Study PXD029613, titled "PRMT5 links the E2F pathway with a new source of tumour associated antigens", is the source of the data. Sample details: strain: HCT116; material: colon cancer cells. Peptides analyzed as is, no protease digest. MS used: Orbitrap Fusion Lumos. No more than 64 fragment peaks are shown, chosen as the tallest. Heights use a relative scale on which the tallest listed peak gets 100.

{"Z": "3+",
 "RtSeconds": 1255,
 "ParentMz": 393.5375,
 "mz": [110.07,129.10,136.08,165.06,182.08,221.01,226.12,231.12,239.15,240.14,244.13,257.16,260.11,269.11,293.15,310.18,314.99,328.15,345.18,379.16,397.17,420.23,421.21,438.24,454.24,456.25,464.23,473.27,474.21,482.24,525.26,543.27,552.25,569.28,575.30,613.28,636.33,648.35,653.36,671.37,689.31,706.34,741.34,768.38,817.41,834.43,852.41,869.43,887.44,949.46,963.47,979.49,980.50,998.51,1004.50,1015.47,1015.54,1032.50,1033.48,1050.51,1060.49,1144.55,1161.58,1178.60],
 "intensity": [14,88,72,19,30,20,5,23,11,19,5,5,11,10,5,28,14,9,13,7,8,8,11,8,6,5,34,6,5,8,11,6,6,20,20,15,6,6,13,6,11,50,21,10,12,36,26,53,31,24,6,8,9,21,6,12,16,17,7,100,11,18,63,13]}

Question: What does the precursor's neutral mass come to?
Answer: The value is 1177.591 Da, the product of (m/z − 1.00728) and 3.

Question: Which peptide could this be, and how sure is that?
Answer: KTDKHMQKY (confident)

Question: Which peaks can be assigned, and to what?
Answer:
- y1, 182.08
- y2, 310.18
- y3, 438.24
- y4, 569.28
- y5, 706.34
- y6, 834.43
- y7, 949.46
- y8, 1050.51
- b3, 345.18
- b4, 473.27
- b7, 869.43
- y2-NH3, 293.15
- y3-H2O, 420.23
- y3-NH3, 421.21
- y4-NH3, 552.25
- y5-NH3, 689.31
- y6-NH3, 817.41
- y8-H2O, 1032.50
- y8-NH3, 1033.48
- b3-NH3, 328.15
- b4-NH3, 456.25
- b7-NH3, 852.41
- b8-NH3, 980.50
- precursor, 1178.60
- internal DK, 244.13
- internal QK, 257.16
- internal MQ, 260.11
- internal HM, 269.11
- internal HMQ, 397.17
- internal TDKH, 482.24
- internal KHMQ, 525.26
- imm H, 110.07
- imm Y, 136.08

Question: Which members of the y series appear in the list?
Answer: y1, y2, y3, y4, y5, y6, y7 and y8.

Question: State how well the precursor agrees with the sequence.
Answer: The error is -0.6 ppm, given a calculated m/z of 393.5377.

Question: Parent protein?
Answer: Zinc finger homeobox protein 4 (ZFHX4, Q86UP3), residues 937 to 945.